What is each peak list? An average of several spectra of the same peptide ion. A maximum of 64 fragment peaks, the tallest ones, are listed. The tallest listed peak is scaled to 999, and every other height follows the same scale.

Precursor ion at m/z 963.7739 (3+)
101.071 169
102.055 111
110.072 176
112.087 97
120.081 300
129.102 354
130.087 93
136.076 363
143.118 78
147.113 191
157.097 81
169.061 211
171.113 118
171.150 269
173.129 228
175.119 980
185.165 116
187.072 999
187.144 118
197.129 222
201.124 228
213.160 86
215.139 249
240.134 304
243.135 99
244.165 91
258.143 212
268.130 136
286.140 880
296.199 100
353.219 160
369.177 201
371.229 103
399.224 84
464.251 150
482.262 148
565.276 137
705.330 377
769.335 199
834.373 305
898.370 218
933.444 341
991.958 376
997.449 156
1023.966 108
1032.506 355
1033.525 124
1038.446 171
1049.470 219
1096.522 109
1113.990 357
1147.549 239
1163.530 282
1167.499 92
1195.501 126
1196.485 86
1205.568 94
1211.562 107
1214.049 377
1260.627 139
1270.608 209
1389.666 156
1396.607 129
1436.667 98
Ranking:
* EGVITVEDGTGLQDELDVVEGM(ox)QFDR and a sodium ion in place of a proton (+21.982 Da), position not fixed by the fragments, 99%
Protein match: Chaperonin GroEL (groEL, P0A6F5) | Location: 172-197 | Species: Escherichia coli
Ion assignments:
101.071 169 imm Q
102.055 111 a1
110.072 176 unknown
112.087 97 imm R-NH3
120.081 300 imm F
129.102 354 unknown
130.087 93 unknown
136.076 363 unknown
143.118 78 unknown
147.113 191 unknown
157.097 81 unknown
169.061 211 b2-H2O
171.113 118 unknown
171.150 269 unknown
173.129 228 unknown
175.119 980 y1
185.165 116 unknown
187.072 999 b2
187.144 118 unknown
197.129 222 unknown
201.124 228 unknown
213.160 86 unknown
215.139 249 unknown
240.134 304 unknown
243.135 99 unknown
244.165 91 unknown
258.143 212 a3
268.130 136 b3-H2O
286.140 880 b3
296.199 100 unknown
353.219 160 unknown
369.177 201 unknown
371.229 103 a4
399.224 84 b4
464.251 150 unknown
482.262 148 b5-H2O
565.276 137 y4
705.330 377 y6-CH4SO
769.335 199 y6
834.373 305 y7-CH4SO
898.370 218 y7
933.444 341 y8-CH4SO
991.958 376 y18-CH4SO 2+
997.449 156 y8
1023.966 108 y18 2+
1032.506 355 y9-CH4SO
1033.525 124 y9-CH4SO M+1
1038.446 171 unknown
1049.470 219 unknown
1096.522 109 y9
1113.990 357 unknown
1147.549 239 y10-CH4SO
1163.530 282 y21-CH4SO 2+
1167.499 92 unknown
1195.501 126 y21 2+
1196.485 86 unknown
1205.568 94 unknown
1211.562 107 y10
1214.049 377 unknown
1260.627 139 y11-CH4SO
1270.608 209 unknown
1389.666 156 y12-CH4SO
1396.607 129 unknown
1436.667 98 b14

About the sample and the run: Sample: Escherichia coli. Which fragmentation method? HCD.